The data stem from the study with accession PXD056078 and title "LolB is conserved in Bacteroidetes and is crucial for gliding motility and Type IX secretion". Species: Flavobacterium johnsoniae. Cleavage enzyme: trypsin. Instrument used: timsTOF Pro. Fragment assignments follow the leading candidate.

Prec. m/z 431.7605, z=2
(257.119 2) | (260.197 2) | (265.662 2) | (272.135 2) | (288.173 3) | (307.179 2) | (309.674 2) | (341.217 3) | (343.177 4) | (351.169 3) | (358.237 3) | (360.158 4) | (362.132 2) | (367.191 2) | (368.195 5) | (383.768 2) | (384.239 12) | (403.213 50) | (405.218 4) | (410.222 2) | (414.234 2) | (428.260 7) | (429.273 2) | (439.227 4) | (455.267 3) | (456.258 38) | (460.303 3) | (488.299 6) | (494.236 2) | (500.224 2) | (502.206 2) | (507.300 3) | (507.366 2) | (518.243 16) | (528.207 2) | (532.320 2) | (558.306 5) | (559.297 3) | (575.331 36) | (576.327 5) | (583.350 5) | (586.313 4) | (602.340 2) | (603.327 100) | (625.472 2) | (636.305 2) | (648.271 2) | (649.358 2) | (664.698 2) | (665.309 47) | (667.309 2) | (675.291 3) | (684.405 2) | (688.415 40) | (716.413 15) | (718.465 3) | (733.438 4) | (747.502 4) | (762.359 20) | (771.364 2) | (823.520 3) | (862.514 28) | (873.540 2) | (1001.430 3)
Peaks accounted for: y2 (260.197), b2 (272.135), b3-NH3 (368.195), a4 (428.260), b4-NH3 (439.227), b4 (456.258), internal RLAF (488.299), a5 (575.331), b5 (603.327), a6 (688.415), b6 (716.413), y6 (747.502), p (862.514)
Likeliest peptide: DRLAFIK
Certainty: 0.80
Observed mass: 861.506 Da